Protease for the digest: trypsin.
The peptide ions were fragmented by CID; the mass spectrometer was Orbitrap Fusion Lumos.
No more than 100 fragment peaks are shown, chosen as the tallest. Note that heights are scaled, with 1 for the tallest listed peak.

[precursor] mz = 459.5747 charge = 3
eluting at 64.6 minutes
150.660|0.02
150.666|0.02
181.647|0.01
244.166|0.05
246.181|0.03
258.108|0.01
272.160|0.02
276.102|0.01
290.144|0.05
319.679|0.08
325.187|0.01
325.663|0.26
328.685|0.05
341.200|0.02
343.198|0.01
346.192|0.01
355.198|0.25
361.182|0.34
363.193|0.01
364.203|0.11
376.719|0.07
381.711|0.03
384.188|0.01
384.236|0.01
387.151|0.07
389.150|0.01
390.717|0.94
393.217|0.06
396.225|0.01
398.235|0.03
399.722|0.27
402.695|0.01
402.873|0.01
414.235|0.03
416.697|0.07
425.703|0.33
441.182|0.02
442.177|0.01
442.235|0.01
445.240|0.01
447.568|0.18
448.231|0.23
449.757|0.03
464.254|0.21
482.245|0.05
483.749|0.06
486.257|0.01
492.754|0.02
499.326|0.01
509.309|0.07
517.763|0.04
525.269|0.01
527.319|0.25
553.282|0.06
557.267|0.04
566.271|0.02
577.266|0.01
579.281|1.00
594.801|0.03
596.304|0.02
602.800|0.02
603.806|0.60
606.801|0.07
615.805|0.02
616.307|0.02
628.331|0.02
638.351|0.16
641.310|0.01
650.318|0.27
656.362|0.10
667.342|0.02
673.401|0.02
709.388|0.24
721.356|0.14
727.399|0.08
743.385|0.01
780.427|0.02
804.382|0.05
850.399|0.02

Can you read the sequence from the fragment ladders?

The neutral mass of the precursor (m/z 459.5747, 3+) is 1375.702 Da.

y series, read from the C-terminus, beginning at water plus a proton (19.018):
y2 246.181: +227.163 = a gap (could be K + V, in either order)
y3 393.217: +147.036 = M(+15.99)
y4 464.254: +71.037 = A
y5 579.281: +115.027 = D
y6 650.318: +71.037 = A
y7 721.356: +71.038 = A
y8 850.399: +129.043 = E
Spacing between the final y ion and MH+: 526.31 = a stretch of undetermined residues

We read the b series from the N-terminus, starting from a proton (1.007):
b ion 272.160: +271.153 = a stretch of undetermined residues
b ion 343.198: +71.038 = A
b ion 414.235: +71.037 = A
b ion 527.319: +113.084 = L/I
b ion 656.362: +129.043 = E
b ion 727.399: +71.037 = A

From these steps alone: <271.153>AALEAADAM[+15.9949]<227.163>. L is written for L/I.

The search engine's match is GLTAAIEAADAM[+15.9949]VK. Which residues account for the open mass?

The gap of 271.153 is GLT, calculated 271.153.
The gap of 227.163 is VK, calculated 227.163.
Peptide mass: 1375.702 Da (calculated).

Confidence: 99%
Peak annotations:
a3 244.17
y2 246.18
internal AAD 258.11
b3 272.16
y5++ 290.14
b4-H2O 325.19
y6++ 325.66
b4 343.20
y7++ 361.18
internal EAAD 387.15
y3 393.22
b5-H2O 396.23
y12+++ 402.87
b5 414.24
y8-H2O++ 416.70
y8++ 425.70
y4 464.25
y9++ 482.25
a6 499.33
b6-H2O 509.31
y10++ 517.76
b6 527.32
y11++ 553.28
y5 579.28
y12-H2O++ 594.80
y12++ 603.81
b7-H2O 638.35
y6 650.32
b7 656.36
b8-H2O 709.39
y7 721.36
b8 727.40
b9-H2O 780.43
y8 850.40